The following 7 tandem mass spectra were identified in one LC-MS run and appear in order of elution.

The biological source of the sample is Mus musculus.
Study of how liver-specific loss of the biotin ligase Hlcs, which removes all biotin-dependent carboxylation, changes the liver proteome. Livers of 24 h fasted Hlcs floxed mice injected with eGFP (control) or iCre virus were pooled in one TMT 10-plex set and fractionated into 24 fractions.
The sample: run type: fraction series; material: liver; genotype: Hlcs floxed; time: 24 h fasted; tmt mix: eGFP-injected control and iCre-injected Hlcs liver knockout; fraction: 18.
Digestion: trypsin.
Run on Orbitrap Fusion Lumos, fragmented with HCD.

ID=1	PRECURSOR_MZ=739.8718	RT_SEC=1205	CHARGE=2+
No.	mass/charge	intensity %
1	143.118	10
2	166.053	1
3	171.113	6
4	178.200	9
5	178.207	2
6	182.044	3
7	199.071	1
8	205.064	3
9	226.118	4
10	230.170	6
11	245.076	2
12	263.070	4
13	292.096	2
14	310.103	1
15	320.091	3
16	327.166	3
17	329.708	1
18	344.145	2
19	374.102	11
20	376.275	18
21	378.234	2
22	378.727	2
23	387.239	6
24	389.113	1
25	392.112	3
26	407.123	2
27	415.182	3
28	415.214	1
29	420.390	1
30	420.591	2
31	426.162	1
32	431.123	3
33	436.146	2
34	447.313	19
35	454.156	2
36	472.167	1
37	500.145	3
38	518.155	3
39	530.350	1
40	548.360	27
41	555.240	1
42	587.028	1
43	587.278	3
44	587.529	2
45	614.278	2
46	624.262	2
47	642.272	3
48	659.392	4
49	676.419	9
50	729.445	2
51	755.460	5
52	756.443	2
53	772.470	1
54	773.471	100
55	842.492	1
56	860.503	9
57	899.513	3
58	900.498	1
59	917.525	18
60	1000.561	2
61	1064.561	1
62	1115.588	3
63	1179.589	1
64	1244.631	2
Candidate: AVEDM[Oxidation]GSPQTAK[TMT6plex] - 99%
Calculated mass: 1477.7285 Da | Share of listed intensity explained: 82%
Matched peaks: a2 at 143.118 | b2 at 171.113 | internal-M[Oxidation]G at 205.064 | internal-PQ at 226.118 | whole tag at 230.170 | internal-ED at 245.076 | internal-DM[Oxidation] at 263.070 | internal-M[Oxidation]GS at 292.096 | internal-DM[Oxidation]G at 320.091 | internal-PQT at 327.166 | internal-VED at 344.145 | internal-EDM[Oxidation]-H2O at 374.102 | y1 at 376.275 | internal-EDM[Oxidation] at 392.112 | internal-DM[Oxidation]GS at 407.123 | b4 at 415.182 | y2 at 447.313 | y3-H2O at 530.350 | y3 at 548.360 | b6-CH4SO at 555.240 | b7-CH4SO at 642.272 | y4-NH3 at 659.392 | y4 at 676.419 | y5-H2O at 755.460 | y5-NH3 at 756.443 | y5 at 773.471 | y6-H2O at 842.492 | y6 at 860.503 | y7-H2O at 899.513 | y7-NH3 at 900.498 | y7 at 917.525 | y8-CH4SO at 1000.561 | y8 at 1064.561 | y9-CH4SO at 1115.588 | y9 at 1179.589 | y10-CH4SO at 1244.631

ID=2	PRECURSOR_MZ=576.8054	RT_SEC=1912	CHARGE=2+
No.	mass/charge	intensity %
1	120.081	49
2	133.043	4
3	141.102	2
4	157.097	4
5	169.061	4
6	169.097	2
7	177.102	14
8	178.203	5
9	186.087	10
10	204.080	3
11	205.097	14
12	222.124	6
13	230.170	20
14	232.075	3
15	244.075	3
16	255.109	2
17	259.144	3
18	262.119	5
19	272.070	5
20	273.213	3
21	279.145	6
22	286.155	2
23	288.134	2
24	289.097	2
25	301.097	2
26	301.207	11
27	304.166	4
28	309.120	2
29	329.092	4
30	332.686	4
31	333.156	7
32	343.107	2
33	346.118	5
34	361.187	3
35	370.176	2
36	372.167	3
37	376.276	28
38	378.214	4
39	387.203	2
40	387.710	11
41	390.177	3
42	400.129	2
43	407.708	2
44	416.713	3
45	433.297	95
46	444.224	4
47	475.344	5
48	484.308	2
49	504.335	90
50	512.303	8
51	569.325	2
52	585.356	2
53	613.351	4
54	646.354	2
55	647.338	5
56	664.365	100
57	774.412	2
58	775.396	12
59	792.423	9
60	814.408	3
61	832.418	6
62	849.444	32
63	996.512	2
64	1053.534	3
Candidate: VGFGQC[Carbamidomethyl]AGK[TMT6plex] - 99%
Calculated mass: 1151.5960 Da | Share of listed intensity explained: 82%
Matched peaks: imm F at 120.081 | imm C(cam) at 133.043 | b2 at 157.097 | internal-GF-CO at 177.102 | internal-GQ at 186.087 | internal-C[Carbamidomethyl]A-CO at 204.080 | internal-GF at 205.097 | whole tag at 230.170 | internal-C[Carbamidomethyl]A at 232.075 | internal-GFG at 262.119 | b3-H2O at 286.155 | internal-QC[Carbamidomethyl] at 289.097 | b3 at 304.166 | y4(2+) at 332.686 | internal-FGQ at 333.156 | internal-GQC[Carbamidomethyl] at 346.118 | b4 at 361.187 | y1 at 376.276 | internal-GFGQ at 390.177 | y6-NH3(2+) at 416.713 | y2 at 433.297 | y3 at 504.335 | y4-H2O at 646.354 | y4-NH3 at 647.338 | y4 at 664.365 | y5-NH3 at 775.396 | y5 at 792.423 | y6-NH3 at 832.418 | y6 at 849.444 | y7 at 996.512 | y8 at 1053.534

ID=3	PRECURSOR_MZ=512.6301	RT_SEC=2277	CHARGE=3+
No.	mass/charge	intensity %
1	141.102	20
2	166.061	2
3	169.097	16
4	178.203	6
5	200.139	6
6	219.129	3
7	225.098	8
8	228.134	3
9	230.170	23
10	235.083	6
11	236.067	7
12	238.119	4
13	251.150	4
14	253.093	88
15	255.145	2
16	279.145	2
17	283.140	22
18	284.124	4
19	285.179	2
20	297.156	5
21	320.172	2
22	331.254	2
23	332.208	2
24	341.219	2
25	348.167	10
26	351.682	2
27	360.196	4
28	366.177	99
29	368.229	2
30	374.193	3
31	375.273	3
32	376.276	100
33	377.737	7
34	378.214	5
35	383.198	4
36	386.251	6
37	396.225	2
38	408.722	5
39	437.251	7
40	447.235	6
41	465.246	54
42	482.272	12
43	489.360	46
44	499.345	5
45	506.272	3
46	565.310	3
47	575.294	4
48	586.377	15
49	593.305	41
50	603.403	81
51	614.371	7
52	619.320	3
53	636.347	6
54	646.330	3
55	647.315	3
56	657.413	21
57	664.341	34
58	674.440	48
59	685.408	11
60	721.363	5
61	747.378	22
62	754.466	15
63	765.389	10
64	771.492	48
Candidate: DHLVQATPANLK[TMT6plex] - 99%
Calculated mass: 1534.8670 Da | Share of listed intensity explained: 90%
Matched peaks: internal-PA-CO at 141.102 | internal-PA at 169.097 | internal-VQ-CO at 200.139 | a2 at 225.098 | internal-VQ at 228.134 | whole tag at 230.170 | b2-H2O at 235.083 | internal-HL at 251.150 | b2 at 253.093 | internal-PAN at 283.140 | b5(2+) at 297.156 | internal-LVQ at 341.219 | b3-H2O at 348.167 | b3 at 366.177 | b7-H2O(2+) at 374.193 | y1 at 376.276 | y5-NH3(2+) at 377.737 | b7(2+) at 383.198 | y5(2+) at 386.251 | internal-PANL at 396.225 | a4 at 437.251 | b4-H2O at 447.235 | b4 at 465.246 | y2 at 489.360 | a5 at 565.310 | b5-H2O at 575.294 | y3-NH3 at 586.377 | b5 at 593.305 | y3 at 603.403 | a6 at 636.347 | b6-H2O at 646.330 | b6-NH3 at 647.315 | y4-NH3 at 657.413 | b6 at 664.341 | y4 at 674.440 | b7-H2O at 747.378 | y5-NH3 at 754.466 | b7 at 765.389 | y5 at 771.492

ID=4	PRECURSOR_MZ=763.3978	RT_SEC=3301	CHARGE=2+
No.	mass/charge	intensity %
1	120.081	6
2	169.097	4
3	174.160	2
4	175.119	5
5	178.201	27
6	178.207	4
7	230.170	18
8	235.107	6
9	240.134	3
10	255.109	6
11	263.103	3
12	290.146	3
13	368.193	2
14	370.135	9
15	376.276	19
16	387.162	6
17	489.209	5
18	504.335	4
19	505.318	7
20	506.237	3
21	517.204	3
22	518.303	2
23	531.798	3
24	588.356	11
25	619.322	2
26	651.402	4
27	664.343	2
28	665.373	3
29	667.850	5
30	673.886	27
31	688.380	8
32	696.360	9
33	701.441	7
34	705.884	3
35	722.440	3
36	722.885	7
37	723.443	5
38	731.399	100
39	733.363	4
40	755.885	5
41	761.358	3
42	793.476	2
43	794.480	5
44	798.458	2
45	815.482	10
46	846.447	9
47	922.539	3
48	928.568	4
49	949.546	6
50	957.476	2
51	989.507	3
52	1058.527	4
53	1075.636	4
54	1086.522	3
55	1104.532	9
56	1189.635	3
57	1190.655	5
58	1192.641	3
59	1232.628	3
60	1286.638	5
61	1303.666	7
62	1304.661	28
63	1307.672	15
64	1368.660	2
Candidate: DRDFLNLM[Oxidation]EK[TMT6plex] - 85%
Calculated mass: 1524.7809 Da | Share of listed intensity explained: 52%
Matched peaks: imm F at 120.081 | whole tag at 230.170 | b2-NH3 at 255.109 | b3-NH3 at 370.135 | y1 at 376.276 | b3 at 387.162 | y2 at 505.318 | b4-NH3 at 517.204 | y3-CH4SO at 588.356 | y8-NH3(2+) at 619.322 | y9-CH4SO(2+) at 673.886 | y4-CH4SO at 701.441 | y9(2+) at 705.884 | precursor-CH4SO(2+) at 731.399 | a6 at 733.363 | b6 at 761.358 | y5-CH4SO at 815.482 | y6-CH4SO at 928.568 | b8-CH4SO at 957.476 | y7-CH4SO at 1075.636 | b9-CH4SO at 1086.522 | y8-CH4SO at 1190.655

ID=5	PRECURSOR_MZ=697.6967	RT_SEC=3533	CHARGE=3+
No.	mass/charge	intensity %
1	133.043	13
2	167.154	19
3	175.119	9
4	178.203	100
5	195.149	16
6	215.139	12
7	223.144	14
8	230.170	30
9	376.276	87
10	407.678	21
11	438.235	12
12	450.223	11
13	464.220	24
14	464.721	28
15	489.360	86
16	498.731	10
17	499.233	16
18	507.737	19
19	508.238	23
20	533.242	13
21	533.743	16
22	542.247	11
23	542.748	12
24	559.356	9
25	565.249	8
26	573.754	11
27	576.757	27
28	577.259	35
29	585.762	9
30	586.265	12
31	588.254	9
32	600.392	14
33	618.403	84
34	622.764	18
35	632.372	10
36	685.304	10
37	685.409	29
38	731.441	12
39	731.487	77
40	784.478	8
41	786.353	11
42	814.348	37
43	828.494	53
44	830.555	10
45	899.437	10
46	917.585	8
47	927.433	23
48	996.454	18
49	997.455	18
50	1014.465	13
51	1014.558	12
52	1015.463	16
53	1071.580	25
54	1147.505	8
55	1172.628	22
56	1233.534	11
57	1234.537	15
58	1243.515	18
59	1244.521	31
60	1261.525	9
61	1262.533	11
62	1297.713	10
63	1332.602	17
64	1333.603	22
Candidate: HFRDEELSC[Carbamidomethyl]SVLELK[TMT6plex] - 99%
Calculated mass: 2090.0669 Da | Share of listed intensity explained: 53%
Matched peaks: imm C(cam) at 133.043 | whole tag at 230.170 | y1 at 376.276 | b6(2+) at 407.678 | b7(2+) at 464.220 | b7(2+) isotope at 464.721 | y2 at 489.360 | b8-H2O(2+) at 498.731 | b8(2+) at 507.737 | b8(2+) isotope at 508.238 | y3-H2O at 600.392 | y3 at 618.403 | b5 at 685.304 | y4 at 731.487 | a6 at 786.353 | b6 at 814.348 | y5 at 830.555 | a7 at 899.437 | y6 at 917.585 | b7 at 927.433 | b8-H2O at 996.454 | b8-H2O isotope at 997.455 | b8 at 1014.465 | b8 isotope at 1015.463 | a10 at 1233.534 | a10 isotope at 1234.537 | b10-H2O at 1243.515 | b10 at 1261.525 | b10 isotope at 1262.533

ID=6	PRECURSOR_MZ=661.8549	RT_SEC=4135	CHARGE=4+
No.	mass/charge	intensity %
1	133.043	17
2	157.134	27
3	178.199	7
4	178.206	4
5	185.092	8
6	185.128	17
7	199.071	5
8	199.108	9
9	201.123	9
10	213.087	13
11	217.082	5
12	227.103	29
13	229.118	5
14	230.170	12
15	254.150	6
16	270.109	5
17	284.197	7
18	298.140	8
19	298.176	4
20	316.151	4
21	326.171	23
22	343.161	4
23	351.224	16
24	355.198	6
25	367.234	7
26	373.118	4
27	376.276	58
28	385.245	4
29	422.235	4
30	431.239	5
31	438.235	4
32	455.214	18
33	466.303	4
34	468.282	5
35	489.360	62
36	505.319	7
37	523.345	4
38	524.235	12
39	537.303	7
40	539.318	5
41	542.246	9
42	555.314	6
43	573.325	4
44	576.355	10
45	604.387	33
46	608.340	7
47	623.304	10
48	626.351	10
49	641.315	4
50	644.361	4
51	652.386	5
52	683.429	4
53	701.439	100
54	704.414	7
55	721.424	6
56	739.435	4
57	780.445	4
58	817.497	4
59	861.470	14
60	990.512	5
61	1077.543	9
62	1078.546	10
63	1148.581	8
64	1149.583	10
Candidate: AIVTTASLVPEVESVASEC[Carbamidomethyl]PDLK[TMT6plex] - 99%
Calculated mass: 2643.3880 Da | Share of listed intensity explained: 82%
Matched peaks: imm C(cam) at 133.043 | a2 at 157.134 | internal-PD-CO at 185.092 | b2 at 185.128 | internal-ES-H2O at 199.071 | internal-PE-CO at 199.108 | internal-VT at 201.123 | internal-PD at 213.087 | internal-ES at 217.082 | internal-PE at 227.103 | internal-EV at 229.118 | whole tag at 230.170 | b3 at 284.197 | internal-VES-H2O at 298.140 | internal-VES at 316.151 | internal-VPE at 326.171 | y4(2+) at 351.224 | b4-H2O at 367.234 | internal-C[Carbamidomethyl]PD at 373.118 | y1 at 376.276 | b4 at 385.245 | y5-H2O(2+) at 422.235 | y5(2+) at 431.239 | internal-PEVE at 455.214 | b5-H2O at 468.282 | y2 at 489.360 | b6-H2O at 539.318 | internal-PEVES at 542.246 | y3 at 604.387 | b7-H2O at 626.351 | internal-PEVESV at 641.315 | b7 at 644.361 | y4-H2O at 683.429 | y4 at 701.439 | b8-H2O at 739.435 | y5 at 861.470 | y6 at 990.512 | y7 at 1077.543 | y7 isotope at 1078.546 | y8 at 1148.581 | y8 isotope at 1149.583

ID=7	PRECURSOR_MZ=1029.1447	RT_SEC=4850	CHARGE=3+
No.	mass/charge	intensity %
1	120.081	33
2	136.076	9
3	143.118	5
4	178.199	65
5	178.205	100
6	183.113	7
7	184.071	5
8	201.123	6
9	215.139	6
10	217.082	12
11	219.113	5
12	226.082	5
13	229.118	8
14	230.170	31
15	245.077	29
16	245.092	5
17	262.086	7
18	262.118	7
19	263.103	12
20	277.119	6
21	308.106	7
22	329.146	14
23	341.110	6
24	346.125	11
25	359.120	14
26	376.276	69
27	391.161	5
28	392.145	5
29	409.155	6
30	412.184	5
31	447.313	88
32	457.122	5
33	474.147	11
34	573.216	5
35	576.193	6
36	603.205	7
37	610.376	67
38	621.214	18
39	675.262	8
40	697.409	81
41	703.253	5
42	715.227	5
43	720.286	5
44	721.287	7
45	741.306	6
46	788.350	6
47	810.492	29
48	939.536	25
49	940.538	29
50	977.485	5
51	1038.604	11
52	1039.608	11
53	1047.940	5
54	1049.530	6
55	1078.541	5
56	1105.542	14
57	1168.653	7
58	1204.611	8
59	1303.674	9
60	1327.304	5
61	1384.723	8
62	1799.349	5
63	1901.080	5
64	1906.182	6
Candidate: FDENDVITC[Carbamidomethyl]FANFETDEVELSYAK[TMT6plex] - 90%
Calculated mass: 3084.4113 Da | Share of listed intensity explained: 69%
Matched peaks: imm F at 120.081 | imm Y at 136.076 | internal-LS-H2O at 183.113 | internal-LS at 201.123 | internal-IT at 215.139 | internal-TD at 217.082 | internal-FA at 219.113 | internal-EV at 229.118 | whole tag at 230.170 | internal-DE at 245.077 | b2-H2O at 245.092 | internal-TC[Carbamidomethyl] at 262.086 | internal-NF at 262.118 | b2 at 263.103 | internal-FE at 277.119 | internal-C[Carbamidomethyl]F at 308.106 | internal-NDV at 329.146 | internal-DEN-H2O at 341.110 | internal-ETD at 346.125 | internal-DEN at 359.120 | y1 at 376.276 | internal-NFE at 391.161 | b3 at 392.145 | internal-TC[Carbamidomethyl]F at 409.155 | y2 at 447.313 | internal-DEND at 474.147 | b5-H2O at 603.205 | y3 at 610.376 | b5 at 621.214 | y4 at 697.409 | b6-NH3 at 703.253 | b6 at 720.286 | y5 at 810.492 | y6 at 939.536 | y6 isotope at 940.538 | y7 at 1038.604 | y7 isotope at 1039.608